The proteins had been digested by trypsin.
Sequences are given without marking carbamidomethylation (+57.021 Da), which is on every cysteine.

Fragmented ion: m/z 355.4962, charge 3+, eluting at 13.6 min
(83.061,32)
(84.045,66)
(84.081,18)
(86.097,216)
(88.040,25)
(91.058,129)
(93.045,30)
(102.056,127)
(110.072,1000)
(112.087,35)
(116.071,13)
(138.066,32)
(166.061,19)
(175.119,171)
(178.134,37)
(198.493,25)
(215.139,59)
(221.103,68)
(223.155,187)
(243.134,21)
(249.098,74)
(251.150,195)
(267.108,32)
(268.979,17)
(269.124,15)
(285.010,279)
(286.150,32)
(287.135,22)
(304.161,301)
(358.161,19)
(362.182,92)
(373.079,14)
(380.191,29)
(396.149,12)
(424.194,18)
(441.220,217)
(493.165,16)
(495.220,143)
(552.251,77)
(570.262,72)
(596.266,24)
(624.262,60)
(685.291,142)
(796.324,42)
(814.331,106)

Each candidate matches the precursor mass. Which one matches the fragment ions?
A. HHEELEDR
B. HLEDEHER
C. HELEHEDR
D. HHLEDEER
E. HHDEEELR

B (HLEDEHER). b and y ions matched to peaks: 3 for A, 10 for B, 4 for C, 3 for D and 2 for E.

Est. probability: 99%
What each peak is: 84.05 is Imm-E-18, 86.10 is Imm-L/I, 88.04 is Imm-D, 102.06 is Imm-E, 110.07 is Imm-H, 112.09 is Imm-R-17, 175.12 is y1, 215.14 is internal LE-28, 223.16 is a2, 243.13 is internal LE, 249.10 is internal EH-18, 251.15 is b2, 267.11 is internal EH, 286.15 is y2-18, 287.14 is y2-17, 304.16 is y2, 358.16 is internal LED, 362.18 is b3-18, 380.19 is b3, 396.15 is internal EHE, 424.19 is y3-17, 441.22 is y3, 495.22 is b4, 552.25 is y4-18, 570.26 is y4, 596.27 is a5, 624.26 is b5, 685.29 is y5, 796.32 is y6-18, 814.33 is y6